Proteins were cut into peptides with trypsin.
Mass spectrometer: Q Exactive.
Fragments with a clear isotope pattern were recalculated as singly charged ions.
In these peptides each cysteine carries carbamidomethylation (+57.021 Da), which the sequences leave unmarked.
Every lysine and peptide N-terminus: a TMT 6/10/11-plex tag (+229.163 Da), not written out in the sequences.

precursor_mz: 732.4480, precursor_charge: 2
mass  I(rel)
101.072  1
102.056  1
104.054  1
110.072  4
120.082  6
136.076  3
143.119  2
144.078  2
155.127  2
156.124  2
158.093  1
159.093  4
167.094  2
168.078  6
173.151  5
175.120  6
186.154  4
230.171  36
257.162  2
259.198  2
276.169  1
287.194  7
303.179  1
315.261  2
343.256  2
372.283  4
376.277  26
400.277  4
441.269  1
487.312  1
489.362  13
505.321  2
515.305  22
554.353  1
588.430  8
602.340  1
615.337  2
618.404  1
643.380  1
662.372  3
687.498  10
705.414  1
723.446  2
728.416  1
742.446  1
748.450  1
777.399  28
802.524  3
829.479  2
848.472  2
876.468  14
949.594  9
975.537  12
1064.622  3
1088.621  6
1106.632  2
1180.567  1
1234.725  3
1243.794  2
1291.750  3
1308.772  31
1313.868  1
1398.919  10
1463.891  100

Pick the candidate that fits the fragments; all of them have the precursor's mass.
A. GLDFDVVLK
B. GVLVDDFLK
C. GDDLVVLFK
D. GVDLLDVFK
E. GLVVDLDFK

The answer is A.

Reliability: 0.99
Annotated peaks:
imm F: 120.082
intact tag: 230.171
a1: 259.198
b1: 287.194
a2: 372.283
y1: 376.277
b2: 400.277
a3: 487.312
y2: 489.362
b3: 515.305
y3: 588.430
b4: 662.372
y4: 687.498
parent-H2O 2+: 723.446
b5: 777.399
y5: 802.524
a6: 848.472
b6: 876.468
y6: 949.594
b7: 975.537
y7: 1064.622
b8: 1088.621
parent: 1463.891